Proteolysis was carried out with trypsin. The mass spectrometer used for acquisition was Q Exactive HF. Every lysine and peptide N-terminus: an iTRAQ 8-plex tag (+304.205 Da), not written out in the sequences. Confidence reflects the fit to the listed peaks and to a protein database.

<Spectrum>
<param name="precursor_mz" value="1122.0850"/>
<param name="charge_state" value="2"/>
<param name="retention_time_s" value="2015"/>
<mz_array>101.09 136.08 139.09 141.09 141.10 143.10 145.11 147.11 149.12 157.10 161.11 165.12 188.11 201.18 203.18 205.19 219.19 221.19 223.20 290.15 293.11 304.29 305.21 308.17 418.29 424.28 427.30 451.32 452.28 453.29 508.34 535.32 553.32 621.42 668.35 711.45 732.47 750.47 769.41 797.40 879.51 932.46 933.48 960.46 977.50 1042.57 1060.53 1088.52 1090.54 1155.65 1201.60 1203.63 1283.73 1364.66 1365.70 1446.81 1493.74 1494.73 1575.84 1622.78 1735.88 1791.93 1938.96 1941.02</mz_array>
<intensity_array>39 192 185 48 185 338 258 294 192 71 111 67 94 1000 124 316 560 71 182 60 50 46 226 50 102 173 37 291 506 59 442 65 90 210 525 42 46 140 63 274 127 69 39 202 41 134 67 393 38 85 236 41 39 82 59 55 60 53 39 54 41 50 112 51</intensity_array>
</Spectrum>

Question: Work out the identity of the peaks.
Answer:
451.32,y1
508.34,y2
621.42,y3
750.47,y4
879.51,y5
1042.57,y6
1155.65,y7
1283.73,y8
1575.84,y10
452.28,b1
553.32,b2
668.35,b3
797.40,b4
960.46,b5
1088.52,b6
1201.60,b7
1364.66,b8
732.47,y4-18
535.32,b2-18
424.28,a1
932.46,a5
293.11,int EY
136.08,immonium Y
305.21,intact tag

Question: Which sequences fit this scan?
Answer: FTDEYQLYEELGK
Confidence: 99%

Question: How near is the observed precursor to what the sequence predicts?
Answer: The error is -2.9 ppm relative to the theoretical m/z of 1122.0882.

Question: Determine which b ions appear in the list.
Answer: b1, b2, b3, b4, b5, b6, b7 and b8.

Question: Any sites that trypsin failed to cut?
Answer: Zero.

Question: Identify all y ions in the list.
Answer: y1, y2, y3, y4, y5, y6, y7, y8 and y10.